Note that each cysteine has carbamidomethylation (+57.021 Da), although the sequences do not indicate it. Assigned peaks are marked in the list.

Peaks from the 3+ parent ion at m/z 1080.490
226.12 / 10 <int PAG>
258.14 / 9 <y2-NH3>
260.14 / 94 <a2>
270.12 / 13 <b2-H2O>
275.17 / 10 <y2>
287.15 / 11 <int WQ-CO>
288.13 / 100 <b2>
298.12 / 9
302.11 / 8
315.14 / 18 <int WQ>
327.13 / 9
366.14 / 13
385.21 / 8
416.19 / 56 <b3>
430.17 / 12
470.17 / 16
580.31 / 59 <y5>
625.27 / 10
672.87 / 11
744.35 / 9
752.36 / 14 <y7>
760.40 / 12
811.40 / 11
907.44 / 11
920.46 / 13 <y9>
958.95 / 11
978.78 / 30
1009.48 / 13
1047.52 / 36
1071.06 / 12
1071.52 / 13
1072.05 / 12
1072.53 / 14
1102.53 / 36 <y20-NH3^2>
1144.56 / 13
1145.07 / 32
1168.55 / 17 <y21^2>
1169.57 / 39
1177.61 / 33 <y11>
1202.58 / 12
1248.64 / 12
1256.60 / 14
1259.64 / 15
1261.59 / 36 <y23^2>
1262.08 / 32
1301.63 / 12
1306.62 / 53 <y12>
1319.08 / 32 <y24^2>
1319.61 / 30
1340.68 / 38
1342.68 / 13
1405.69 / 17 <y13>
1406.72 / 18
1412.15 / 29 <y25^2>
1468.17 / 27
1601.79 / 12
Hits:
1) TWQWDGEDQTQDTELVETRPAGDGTFQK isolated at M+1 [strong, 90%]
Mods: none | Formula: C139H204N38O52 | Theoretical neutral mass: 3237.4487 Da | Bonds covered: 12 of 27 | Neutral mass: 3238.448 Da (M+1 peak) | Order not fixed by the main ion series: T1-W2, G6-E7, D8-L15, T18-R19, P20-A21, G22-D23, G24-F26, Q27-K28

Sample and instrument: The analysed material came from Homo sapiens. Recorded for this sample: material: colon mucosa biopsy (sigmoid); clinical group: ulcerative colitis (non-inflamed tissue); method: nanoLC C18, Q Exactive Plus, positive DDA, label-free. Fragmentation | HCD.